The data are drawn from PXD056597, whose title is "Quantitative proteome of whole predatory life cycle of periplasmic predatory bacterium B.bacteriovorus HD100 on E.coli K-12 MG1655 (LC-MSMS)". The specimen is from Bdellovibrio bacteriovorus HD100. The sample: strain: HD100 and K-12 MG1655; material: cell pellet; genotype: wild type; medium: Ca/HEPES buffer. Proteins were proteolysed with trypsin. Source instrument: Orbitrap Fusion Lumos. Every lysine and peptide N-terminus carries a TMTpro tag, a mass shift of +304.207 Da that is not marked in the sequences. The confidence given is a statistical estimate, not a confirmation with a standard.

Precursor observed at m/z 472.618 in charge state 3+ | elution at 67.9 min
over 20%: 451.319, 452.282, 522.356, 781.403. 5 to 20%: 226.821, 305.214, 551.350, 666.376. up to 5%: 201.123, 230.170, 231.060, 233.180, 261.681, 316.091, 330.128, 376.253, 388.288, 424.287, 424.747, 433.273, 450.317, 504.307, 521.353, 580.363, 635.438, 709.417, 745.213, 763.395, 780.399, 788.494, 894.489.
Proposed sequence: FVDDIAK
Certainty: 99%
Mods: only the fixed ones | Explained intensity: 87% | Backbone bonds with an ion: 6 of 6 | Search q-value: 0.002 | Taxon: Bdellovibrio bacteriovorus | Precursor neutral mass: 1414.832 Da
What each peak is: y1 +K (451.319) | y2 +A (522.356) | y2 2+ (261.681) | y3 +I (635.438) | b1 +F (452.282) | b2 +V (551.350) | b3 +D (666.376) | b4 +D (781.403) | b5 +I (894.489) | b4-H2O (763.395) | a1 (424.287) | DD internal (231.060) | VDD internal (330.128) | tag ion (305.214)